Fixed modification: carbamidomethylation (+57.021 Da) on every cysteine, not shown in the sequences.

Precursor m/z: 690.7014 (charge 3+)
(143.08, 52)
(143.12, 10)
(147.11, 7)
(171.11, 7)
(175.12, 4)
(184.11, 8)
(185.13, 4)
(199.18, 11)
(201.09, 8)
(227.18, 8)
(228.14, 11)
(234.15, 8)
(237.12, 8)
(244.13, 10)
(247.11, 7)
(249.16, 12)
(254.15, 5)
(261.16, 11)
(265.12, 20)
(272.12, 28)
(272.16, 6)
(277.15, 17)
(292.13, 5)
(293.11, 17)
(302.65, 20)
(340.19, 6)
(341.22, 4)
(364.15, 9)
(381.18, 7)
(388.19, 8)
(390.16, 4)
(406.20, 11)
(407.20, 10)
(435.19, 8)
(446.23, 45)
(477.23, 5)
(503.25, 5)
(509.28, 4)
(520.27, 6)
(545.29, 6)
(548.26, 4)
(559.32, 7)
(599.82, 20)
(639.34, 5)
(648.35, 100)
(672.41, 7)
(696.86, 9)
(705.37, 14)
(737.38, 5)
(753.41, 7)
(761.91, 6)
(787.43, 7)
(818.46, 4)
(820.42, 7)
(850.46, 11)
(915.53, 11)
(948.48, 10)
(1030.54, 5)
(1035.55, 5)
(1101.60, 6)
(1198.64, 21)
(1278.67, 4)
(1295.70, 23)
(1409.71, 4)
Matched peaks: 143.08 is b(2), 143.12 is internal IG-CO, 147.11 is y(1), 171.11 is internal IG, 199.18 is internal LI-CO, 201.09 is internal AE, 227.18 is internal LI, 228.14 is internal IN, 244.13 is a(3), 249.16 is internal YL-CO, 261.16 is y(2), 265.12 is internal EY-CO, 272.12 is b(3), 277.15 is internal YL, 293.11 is internal EY, 341.22 is internal LIN, 364.15 is internal AEY, 381.18 is internal PPAD, 388.19 is internal EYL-H2O, 406.20 is internal EYL, 407.20 is a(4), 435.19 is b(4), 446.23 is y(4), 477.23 is internal AEYL, 559.32 is y(5), 599.82 is y(11)^2+, 639.34 is y(12)-H2O^2+, 648.35 is y(12)^2+, 672.41 is y(6), 696.86 is y(13)-NH3^2+, 705.37 is y(13)^2+, 753.41 is y(14)-NH3^2+, 761.91 is y(14)^2+, 787.43 is y(7), 818.46 is y(15)^2+, 915.53 is y(8), 1030.54 is y(9), 1035.55 is precursor^2+, 1101.60 is y(10), 1198.64 is y(11), 1278.67 is y(12)-NH3, 1295.70 is y(12)
Interpretation: AAEYLINPPADKDLIGQNK (confidence 0.99)
Modifications: none
Formula: C92H148N24O30
Precursor error: +1.5 ppm
Backbone bonds with an ion: 16 of 18
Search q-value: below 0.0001
Protein: Ubiquitin carboxyl-terminal hydrolase (EmuJ_000141500, A0A077RCZ1)
Protein positions: 231-249
Observed mass: 2069.082 Da
Order taken from the database: G16-Q17

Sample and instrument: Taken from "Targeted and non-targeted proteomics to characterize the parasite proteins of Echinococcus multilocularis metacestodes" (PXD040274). Organism of origin: Echinococcus multilocularis. Recorded for this sample: material: metacestode vesicle tissue; method: nanoLC C18, Q Exactive, data-dependent label-free. Proteins were cut into peptides with trypsin. Frag. method: HCD.